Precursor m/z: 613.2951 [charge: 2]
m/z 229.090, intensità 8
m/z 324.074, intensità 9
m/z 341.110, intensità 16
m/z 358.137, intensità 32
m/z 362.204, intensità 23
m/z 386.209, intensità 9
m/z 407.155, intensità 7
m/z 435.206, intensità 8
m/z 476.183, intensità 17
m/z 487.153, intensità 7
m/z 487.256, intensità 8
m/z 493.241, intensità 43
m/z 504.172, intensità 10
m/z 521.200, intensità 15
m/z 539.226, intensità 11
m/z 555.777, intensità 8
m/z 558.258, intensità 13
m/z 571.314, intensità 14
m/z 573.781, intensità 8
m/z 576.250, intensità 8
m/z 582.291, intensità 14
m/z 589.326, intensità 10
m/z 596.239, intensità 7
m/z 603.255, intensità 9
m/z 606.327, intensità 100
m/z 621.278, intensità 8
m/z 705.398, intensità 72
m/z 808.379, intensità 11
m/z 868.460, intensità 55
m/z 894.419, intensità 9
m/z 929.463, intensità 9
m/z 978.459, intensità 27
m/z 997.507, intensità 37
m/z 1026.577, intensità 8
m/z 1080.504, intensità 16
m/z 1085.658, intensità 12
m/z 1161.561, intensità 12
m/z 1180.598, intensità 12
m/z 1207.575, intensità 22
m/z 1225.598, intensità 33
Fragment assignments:
362.204 → y3
493.241 → y4
606.327 → y5
705.398 → y6
868.460 → y7
997.507 → y8
229.090 → b2
358.137 → b3
521.200 → b4
341.110 → b3-NH3
504.172 → b4-NH3
1225.598 → precursor
407.155 → internal-NEY
Peptide candidates:
* NNEYVLMSQK [99%]
Theoretical neutral mass: 1224.5809 Da
Mass error: -4.3 ppm
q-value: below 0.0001
From protein: HEAT repeat domain-containing protein (Fjoh_3922, A5FCY7)
Protein positions: 77-86
Taxon: Flavobacterium johnsoniae
Observed mass: 1224.576 Da
Residues the ladder does not order: S8-K10

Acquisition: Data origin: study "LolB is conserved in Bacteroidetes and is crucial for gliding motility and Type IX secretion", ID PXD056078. The biological material was derived from Flavobacterium johnsoniae. Digestion enzyme: trypsin. Spectra were acquired on timsTOF Pro.